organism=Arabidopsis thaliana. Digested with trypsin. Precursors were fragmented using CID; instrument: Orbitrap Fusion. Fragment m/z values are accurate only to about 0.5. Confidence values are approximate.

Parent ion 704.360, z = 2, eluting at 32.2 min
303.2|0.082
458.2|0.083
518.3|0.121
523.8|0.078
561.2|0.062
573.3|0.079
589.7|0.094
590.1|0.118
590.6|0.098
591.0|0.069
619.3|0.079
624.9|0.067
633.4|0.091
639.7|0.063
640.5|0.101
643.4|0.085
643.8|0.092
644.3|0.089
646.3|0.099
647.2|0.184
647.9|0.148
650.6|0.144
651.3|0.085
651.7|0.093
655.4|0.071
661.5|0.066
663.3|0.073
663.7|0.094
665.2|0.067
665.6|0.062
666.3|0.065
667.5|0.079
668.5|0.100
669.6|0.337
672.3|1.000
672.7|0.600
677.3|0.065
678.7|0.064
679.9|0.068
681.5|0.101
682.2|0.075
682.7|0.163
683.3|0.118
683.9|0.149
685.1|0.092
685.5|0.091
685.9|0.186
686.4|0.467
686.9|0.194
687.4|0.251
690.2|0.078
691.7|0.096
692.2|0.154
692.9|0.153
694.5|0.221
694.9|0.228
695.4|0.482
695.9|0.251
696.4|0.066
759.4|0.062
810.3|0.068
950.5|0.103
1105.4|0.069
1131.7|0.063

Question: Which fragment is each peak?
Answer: 518.3 [y5], 633.4 [y6], 950.5 [y9], 619.3 [y12^2], 647.9 [y13^2], 458.2 [b5], 695.4 [p-H2O^2]

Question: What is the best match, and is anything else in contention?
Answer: IGGVMIM[Oxidation]GDRGTGK, probability 0.98

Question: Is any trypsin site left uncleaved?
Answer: 1 left uncut: after R10.